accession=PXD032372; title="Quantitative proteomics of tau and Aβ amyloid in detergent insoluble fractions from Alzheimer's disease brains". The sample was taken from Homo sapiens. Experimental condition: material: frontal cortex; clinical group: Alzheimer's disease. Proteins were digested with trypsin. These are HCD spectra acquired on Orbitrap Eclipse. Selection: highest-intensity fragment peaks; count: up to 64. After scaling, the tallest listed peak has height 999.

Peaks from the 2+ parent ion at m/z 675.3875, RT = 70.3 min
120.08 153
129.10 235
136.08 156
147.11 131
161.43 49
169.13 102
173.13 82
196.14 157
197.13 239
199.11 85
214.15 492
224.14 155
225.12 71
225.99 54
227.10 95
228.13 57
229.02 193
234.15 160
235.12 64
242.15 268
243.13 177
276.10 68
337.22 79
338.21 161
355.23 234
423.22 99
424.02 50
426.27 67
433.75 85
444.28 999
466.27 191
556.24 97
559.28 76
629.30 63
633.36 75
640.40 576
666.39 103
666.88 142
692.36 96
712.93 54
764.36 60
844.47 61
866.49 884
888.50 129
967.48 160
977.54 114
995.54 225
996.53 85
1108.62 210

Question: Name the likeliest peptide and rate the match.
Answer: QLLEPEPVPLSK
Confidence: confident

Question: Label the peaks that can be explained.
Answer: 147.11: y(1) | 234.15: y(2) | 444.28: y(4) | 640.40: y(6) | 866.49: y(8) | 433.75: y(8)^2 | 995.54: y(9) | 1108.62: y(10) | 242.15: b(2) | 355.23: b(3) | 129.10: y(1)-H2O | 426.27: y(4)-H2O | 977.54: y(9)-H2O | 224.14: b(2)-H2O | 225.12: b(2)-NH3 | 337.22: b(3)-H2O | 338.21: b(3)-NH3 | 466.27: b(4)-H2O | 692.36: b(6)-H2O | 214.15: a(2) | 666.39: parent-H2O^2 | 666.88: parent-NH3^2 | 169.13: internal PV-CO | 197.13: internal PV | 199.11: internal EP-CO | 227.10: internal EP | 243.13: internal LE | 423.22: internal PEPV | 633.36: internal PEPVPL